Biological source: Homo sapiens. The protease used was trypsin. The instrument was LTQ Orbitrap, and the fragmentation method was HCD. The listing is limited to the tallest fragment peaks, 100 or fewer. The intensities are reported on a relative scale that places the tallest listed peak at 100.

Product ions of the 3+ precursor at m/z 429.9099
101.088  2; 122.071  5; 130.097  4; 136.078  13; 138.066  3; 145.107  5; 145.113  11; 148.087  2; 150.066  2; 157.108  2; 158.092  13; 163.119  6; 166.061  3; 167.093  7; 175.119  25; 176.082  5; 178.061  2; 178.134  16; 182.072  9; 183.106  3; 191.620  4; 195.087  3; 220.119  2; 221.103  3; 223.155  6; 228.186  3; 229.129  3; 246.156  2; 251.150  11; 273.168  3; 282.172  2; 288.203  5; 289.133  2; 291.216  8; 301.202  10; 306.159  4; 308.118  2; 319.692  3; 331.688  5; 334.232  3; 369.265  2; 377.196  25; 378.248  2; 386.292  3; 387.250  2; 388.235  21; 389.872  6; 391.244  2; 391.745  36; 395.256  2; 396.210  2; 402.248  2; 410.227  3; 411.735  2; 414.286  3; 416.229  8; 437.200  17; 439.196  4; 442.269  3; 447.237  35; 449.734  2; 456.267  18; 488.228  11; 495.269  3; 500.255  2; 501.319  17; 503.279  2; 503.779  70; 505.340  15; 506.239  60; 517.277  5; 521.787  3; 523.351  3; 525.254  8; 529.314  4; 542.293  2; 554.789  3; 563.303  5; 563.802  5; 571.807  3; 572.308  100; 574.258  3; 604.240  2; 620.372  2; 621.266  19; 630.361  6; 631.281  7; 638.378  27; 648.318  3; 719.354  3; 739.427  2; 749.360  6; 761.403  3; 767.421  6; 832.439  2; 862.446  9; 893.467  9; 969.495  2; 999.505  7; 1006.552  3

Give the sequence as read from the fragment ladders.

For the precursor at m/z 429.9099 in charge state 3+, the neutral mass is 1286.708 Da.

Series: y; read from: C-terminus; start: water plus a proton (19.018):
y1 175.119: +156.101 = R
y2 246.156: +71.037 = A
y3 377.196: +131.040 = M
y4 506.239: +129.043 = E
y5 621.266: +115.027 = D
y6 893.467: +272.201 = K(+144.10)
y7 1006.552: +113.085 = L/I
Delta mass, final y ion to intact peptide (MH+): 281.16 = H with the terminal +144.10

The b series goes from the N-terminus, and its starting value is a proton (1.007):
b1 282.172: +281.165 = H with the terminal +144.10
b2 395.256: +113.084 = L/I

Matched peptide: [iTRAQ4plex]-HLK[iTRAQ4plex]DEMAR. Calculated mass: 1286.701 Da. The ladders do not distinguish L from I.

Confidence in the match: 90%
Ions assigned: {"y7++": 503.779, "y4": 506.239, "b4++": 391.745, "y6++": 447.237, "y3": 377.196, "y1": 175.119, "y5": 621.266, "b5++": 456.267, "internal-LK[iTRAQ4plex]D": 501.319, "y1-NH3": 158.092, "y4-H2O": 488.228, "y6": 893.467, "internal-LK[iTRAQ4plex]DE": 630.361, "internal-K[iTRAQ4plex]DE": 517.277, "b3++": 334.232, "internal-K[iTRAQ4plex]DEM": 648.318, "b6++": 521.787, "y2-NH3": 229.129, "y7": 1006.552, "y7-NH3++": 495.269, "y2": 246.156, "b1": 282.172, "y5-NH3": 604.240, "y1-H2O": 157.108, "b2": 395.256}